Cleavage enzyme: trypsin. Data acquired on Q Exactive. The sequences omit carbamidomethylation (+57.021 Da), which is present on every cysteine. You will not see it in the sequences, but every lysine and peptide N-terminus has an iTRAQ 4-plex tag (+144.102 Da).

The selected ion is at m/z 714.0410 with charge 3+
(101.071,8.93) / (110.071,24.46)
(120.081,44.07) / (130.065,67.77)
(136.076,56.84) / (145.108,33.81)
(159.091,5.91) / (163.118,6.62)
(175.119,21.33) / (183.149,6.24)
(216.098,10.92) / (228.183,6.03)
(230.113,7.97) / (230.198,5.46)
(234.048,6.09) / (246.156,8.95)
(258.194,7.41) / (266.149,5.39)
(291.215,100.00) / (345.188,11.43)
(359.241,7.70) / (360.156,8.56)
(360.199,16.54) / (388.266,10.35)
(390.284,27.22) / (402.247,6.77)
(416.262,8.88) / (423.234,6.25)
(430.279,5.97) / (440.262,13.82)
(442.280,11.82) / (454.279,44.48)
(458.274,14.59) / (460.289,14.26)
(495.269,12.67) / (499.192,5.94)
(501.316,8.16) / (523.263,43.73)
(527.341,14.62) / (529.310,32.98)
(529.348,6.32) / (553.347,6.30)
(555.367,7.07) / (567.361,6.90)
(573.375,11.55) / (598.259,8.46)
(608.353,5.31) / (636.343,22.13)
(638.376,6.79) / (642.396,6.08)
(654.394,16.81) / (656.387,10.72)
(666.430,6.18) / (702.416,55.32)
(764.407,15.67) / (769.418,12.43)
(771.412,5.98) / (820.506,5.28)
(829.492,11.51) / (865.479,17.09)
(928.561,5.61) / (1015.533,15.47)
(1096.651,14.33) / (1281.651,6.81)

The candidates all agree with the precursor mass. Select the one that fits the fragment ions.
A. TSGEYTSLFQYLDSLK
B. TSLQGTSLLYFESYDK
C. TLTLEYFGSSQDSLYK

Select C (TLTLEYFGSSQDSLYK).

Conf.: 99%
Peak annotations: 291.22 -> y1, 454.28 -> y2, 567.36 -> y3, 654.39 -> y4, 769.42 -> y5, 246.16 -> b1, 359.24 -> b2, 460.29 -> b3, 573.38 -> b4, 702.42 -> b5, 865.48 -> b6, 442.28 -> b3-H2O, 555.37 -> b4-H2O, 101.07 -> Imm-Q, 120.08 -> Imm-F, 136.08 -> Imm-Y, 145.11 -> intact tag